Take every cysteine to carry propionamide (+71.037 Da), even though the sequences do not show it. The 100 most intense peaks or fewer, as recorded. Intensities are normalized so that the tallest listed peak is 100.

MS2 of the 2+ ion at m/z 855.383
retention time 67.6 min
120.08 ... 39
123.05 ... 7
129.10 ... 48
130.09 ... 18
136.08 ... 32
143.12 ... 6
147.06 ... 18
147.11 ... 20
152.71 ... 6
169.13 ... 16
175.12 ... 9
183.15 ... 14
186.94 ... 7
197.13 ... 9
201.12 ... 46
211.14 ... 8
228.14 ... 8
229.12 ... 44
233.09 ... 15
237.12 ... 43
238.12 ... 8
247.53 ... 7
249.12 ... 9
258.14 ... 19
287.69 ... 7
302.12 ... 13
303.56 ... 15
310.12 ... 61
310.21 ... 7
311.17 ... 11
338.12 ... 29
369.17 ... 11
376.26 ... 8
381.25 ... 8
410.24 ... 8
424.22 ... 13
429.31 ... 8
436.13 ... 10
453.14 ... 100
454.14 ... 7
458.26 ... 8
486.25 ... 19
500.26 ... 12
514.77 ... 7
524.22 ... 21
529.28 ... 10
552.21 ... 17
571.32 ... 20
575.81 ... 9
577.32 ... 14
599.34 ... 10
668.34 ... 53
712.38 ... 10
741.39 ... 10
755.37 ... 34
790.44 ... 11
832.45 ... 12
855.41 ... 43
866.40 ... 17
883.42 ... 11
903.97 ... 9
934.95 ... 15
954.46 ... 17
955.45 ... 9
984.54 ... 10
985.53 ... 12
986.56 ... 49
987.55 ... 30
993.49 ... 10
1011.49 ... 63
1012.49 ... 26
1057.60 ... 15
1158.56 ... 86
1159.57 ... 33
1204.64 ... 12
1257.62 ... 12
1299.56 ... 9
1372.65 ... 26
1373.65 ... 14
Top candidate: CYDVFGAQSPFGGYK
Confidence: 99%
Calculated monoisotopic mass: 1708.7555 Da
Share of listed intensity explained: 52%
Cleavages seen: 10 of 14
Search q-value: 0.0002
Source protein: Aldehyde dehydrogenase, mitochondrial (ALDH2, P20000)
Protein's organism: Bos taurus
Neutral mass: 1708.751 Da
Cleavage: one end was not made by the enzyme
Stretches of unproven order: C1-Y2, P10-F11, G12-Y14
Interpreted peaks: 120.08 (immonium F) | 129.10 (y1-H2O+) | 130.09 (y1-NH3+) | 136.08 (immonium Y) | 147.06 (a1+) | 147.11 (y1+) | 310.12 (a2+) | 338.12 (b2+) | 424.22 (y4+) | 453.14 (b3+) | 454.14 (b3+ 13C) | 524.22 (a4+) | 552.21 (b4+) | 668.34 (y6+) | 755.37 (y7+) | 866.40 (y8-NH3+) | 883.42 (y8+) | 954.46 (y9+) | 1011.49 (y10+) | 1012.49 (y10+ 13C) | 1158.56 (y11+) | 1159.57 (y11+ 13C) | 1257.62 (y12+) | 1372.65 (y13+) | 1373.65 (y13+ 13C)

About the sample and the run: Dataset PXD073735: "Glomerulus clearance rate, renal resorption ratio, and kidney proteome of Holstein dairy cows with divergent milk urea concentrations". In terms of species, the sample is from Bos taurus. Digestion enzyme: trypsin. The spectra were recorded on Q Exactive HF.